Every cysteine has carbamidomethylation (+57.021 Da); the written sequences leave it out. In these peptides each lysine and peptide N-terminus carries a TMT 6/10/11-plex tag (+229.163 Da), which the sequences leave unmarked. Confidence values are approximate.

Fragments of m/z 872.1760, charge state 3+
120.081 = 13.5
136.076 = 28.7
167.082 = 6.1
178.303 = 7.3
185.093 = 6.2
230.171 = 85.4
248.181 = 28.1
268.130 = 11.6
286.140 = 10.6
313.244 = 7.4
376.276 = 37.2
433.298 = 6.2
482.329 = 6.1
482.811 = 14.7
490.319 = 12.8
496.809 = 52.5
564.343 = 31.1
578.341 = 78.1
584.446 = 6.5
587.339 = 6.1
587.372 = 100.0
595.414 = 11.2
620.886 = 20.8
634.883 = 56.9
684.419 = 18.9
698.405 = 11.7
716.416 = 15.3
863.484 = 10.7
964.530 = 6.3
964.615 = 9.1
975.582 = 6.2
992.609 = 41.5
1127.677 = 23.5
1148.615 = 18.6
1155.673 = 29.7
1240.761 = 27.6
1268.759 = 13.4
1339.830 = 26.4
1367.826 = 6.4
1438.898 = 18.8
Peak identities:
| m/z | ion |
|---|---|
| 376.276 | y1 +K |
| 490.319 | y2 +N |
| 587.372 | y3 +P |
| 716.416 | y4 +E |
| 863.484 | y5 +F |
| 964.530 | y6 +T |
| 1148.615 | y8 +PS |
| 992.609 | b7 |
| 496.809 | b7²⁺ |
| 1155.673 | b8 +Y |
| 578.341 | b8²⁺ |
| 1268.759 | b9 +I |
| 634.883 | b9²⁺ |
| 1367.826 | b10 +V |
| 684.419 | b10²⁺ |
| 698.405 | y4-H2O |
| 482.329 | b2-NH3 |
| 595.414 | b3-NH3 |
| 975.582 | b7-NH3 |
| 584.446 | a3 |
| 964.615 | a7 |
| 1127.677 | a8 |
| 1240.761 | a9 |
| 1339.830 | a10 |
| 167.082 | int(PS-H2O) |
| 185.093 | int(PS) |
| 268.130 | int(PST-H2O) |
| 286.140 | int(PST) |
| 120.081 | imm. F |
| 136.076 | imm. Y |
| 230.171 | cleaved tag |
Hits:
* IRLPPGEYIVVPSTFEPNK 0.99
Modifications: only the fixed ones; Chemical formula: C117[13C]8H198N26[15N]2O32; Calculated monoisotopic mass: 2613.4936 Da; Error: +4.8 ppm; Bonds covered: 11 of 18; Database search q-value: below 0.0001; Protein match: Calpain-1 catalytic subunit (Capn1, O35350); Location: 486-504; Stretches of unproven order: I1-E7, P12-S13

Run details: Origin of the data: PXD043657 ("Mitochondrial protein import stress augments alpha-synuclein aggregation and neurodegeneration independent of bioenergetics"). Sample origin: Mus musculus. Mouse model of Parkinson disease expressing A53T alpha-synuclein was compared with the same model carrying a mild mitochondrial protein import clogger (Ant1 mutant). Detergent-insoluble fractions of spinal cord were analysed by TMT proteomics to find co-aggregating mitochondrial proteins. Sample details: material: spinal cord, Triton X-100 insoluble fraction; extract: 0.5% Triton X-100 insoluble fraction. The protease used was trypsin. Tandem mass spectra were obtained on Orbitrap Fusion Lumos.